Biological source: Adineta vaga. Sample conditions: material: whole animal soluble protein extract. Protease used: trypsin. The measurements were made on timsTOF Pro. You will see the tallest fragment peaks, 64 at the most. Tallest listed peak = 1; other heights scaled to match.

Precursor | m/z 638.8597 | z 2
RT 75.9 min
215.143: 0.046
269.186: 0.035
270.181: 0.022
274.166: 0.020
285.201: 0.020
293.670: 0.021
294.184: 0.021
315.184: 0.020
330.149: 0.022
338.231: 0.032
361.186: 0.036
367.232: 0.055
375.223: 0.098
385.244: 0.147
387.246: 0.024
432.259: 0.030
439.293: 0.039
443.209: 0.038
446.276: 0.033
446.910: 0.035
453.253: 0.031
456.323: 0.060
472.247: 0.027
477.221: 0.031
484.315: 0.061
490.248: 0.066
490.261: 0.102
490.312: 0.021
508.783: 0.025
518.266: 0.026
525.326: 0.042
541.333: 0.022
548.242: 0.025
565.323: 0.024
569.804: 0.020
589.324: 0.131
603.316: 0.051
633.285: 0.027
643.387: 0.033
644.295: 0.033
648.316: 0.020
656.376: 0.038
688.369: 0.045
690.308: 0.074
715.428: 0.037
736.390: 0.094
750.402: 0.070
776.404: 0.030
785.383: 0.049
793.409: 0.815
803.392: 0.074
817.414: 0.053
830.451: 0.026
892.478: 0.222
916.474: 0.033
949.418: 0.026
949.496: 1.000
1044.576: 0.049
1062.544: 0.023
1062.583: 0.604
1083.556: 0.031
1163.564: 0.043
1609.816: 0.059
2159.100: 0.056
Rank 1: TLLGVGFVDDLK, 0.99
Monoisotopic mass: 1275.7075 Da
Intensity explained: 67%
Bonds covered: 8 of 11
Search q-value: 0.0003
Observed mass: 1275.705 Da
Stretches of unproven order: T1-L2, D10-K12
Ion assignments:
m/z 949.496: y9
m/z 793.409: y7
m/z 1062.583: y10
m/z 892.478: y8
m/z 385.244: b4
m/z 589.324: y5
m/z 375.223: y3
m/z 736.390: y6
m/z 490.248: y4
m/z 484.315: b5
m/z 367.232: b4-H2O
m/z 1044.576: y10-H2O
m/z 215.143: b2
m/z 361.186: int(GVGF)
m/z 472.247: y4-H2O
m/z 270.181: int(LGV)
m/z 541.333: b6